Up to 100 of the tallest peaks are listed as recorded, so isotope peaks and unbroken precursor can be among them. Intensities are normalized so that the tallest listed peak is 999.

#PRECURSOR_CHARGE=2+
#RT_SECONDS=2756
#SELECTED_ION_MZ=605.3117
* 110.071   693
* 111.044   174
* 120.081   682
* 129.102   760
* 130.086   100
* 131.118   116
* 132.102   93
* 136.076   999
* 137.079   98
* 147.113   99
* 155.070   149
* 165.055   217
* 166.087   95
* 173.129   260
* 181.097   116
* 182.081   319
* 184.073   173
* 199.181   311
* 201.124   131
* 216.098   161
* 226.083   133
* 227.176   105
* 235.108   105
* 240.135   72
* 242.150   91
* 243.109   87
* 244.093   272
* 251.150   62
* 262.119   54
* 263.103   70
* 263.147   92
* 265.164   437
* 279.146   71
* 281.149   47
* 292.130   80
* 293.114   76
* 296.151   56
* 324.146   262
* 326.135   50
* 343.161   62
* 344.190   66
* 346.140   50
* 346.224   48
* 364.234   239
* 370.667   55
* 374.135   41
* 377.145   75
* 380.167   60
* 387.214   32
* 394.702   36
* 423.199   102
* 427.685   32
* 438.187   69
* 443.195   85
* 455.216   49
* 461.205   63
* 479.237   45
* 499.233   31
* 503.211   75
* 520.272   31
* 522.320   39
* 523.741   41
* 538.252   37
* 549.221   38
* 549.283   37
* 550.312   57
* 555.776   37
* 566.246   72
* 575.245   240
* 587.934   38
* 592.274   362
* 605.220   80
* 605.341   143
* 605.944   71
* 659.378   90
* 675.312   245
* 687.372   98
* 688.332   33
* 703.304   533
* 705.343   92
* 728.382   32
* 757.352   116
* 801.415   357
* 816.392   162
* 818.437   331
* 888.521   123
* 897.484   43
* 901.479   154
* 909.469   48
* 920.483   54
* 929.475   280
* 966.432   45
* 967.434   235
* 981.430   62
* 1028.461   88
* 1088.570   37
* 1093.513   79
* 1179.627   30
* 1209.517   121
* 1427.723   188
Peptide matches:
- LLHWHNQVY (99%)
Mods: none | Molecular formula: C58H80N16O13 | Theoretical neutral mass: 1208.6091 Da | Precursor mass error: -0.2 ppm | Explained intensity: 32% | Protein's organism: Homo sapiens | Observed mass: 1208.609 Da
Fragment matches: 110.071 imm. H | 136.076 imm. Y | 137.079 imm. Y 13C | 182.081 y(1) | 199.181 a(2) | 227.176 b(2) | 281.149 y(2) | 344.190 b(5)++ | 346.224 b(3)-H2O | 364.234 b(3) | 380.167 internal HNQ | 438.187 internal WHN | 461.205 internal HWH | 479.237 internal HNQV | 522.320 a(4) | 550.312 b(4) | 566.246 internal WHNQ | 575.245 internal HWHN | 659.378 a(5) | 687.372 b(5) | 801.415 b(6) | 901.479 a(7) | 929.475 b(7)

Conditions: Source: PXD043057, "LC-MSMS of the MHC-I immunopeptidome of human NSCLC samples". Taxon: Homo sapiens. Recorded for this sample: material: lung tumor tissue; clinical group: non-small cell lung carcinoma; extract: MHC class I immunoprecipitation (W6/32), eluted peptides. Enzyme field: none; sample not digested. These spectra were measured on orbitrap.